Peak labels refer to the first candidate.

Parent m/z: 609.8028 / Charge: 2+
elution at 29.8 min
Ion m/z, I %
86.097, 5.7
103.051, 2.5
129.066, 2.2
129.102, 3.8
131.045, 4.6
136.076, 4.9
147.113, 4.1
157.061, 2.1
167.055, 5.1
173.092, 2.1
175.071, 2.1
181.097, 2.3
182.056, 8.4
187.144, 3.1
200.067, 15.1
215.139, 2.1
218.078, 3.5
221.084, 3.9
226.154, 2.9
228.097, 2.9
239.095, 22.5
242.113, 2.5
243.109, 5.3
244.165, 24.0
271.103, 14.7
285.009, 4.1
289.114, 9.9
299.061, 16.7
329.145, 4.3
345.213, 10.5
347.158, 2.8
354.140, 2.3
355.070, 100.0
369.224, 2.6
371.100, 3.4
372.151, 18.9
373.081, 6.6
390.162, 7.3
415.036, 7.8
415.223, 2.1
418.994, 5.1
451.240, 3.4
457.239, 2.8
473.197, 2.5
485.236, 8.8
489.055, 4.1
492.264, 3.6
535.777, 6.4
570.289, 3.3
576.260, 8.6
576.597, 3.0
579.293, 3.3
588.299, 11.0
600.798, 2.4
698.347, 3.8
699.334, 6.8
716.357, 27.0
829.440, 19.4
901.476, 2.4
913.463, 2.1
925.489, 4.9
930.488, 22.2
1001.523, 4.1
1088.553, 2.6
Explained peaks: y1+ = 147.113; y2+ = 244.165; y3+ = 345.213; y5+ = 588.299; y6+ = 716.357; y7+ = 829.440; y7++ = 415.223; y8+ = 930.488; y9+ = 1001.523; y10+ = 1088.553; b1+ = 131.045; b2+ = 218.078; b3+ = 289.114; b4+ = 390.162; y1-H2O+ = 129.102; y2-H2O+ = 226.154; y5-H2O+ = 570.289; y6-H2O+ = 698.347; y6-NH3+ = 699.334; y8-NH3+ = 913.463; y8-NH3++ = 457.239; y9-H2O++ = 492.264; y10-H2O++ = 535.777; b2-H2O+ = 200.067; b3-H2O+ = 271.103; b4-H2O+ = 372.151; b5-H2O+ = 485.236; a1+ = 103.051; precursor-H2O++ = 600.798; int. AT = 173.092; int. TI-CO = 187.144; int. TI = 215.139; int. QN = 243.109; int. QNET = 473.197; L/I immonium = 86.097
Match: (+43.01)-SSATIQNETPK [0.99]
Theoretical neutral mass: 1217.5888 Da | Mass error: +1.8 ppm | Bonds covered: 9 of 10 | Taxon: Homo sapiens

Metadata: The sample under study is from Homo sapiens. Sample details: strain: U2OS; extract: His10-SUMO-2 conjugate purification (denaturing). The enzyme used for digestion was trypsin. Fragmentation type: HCD.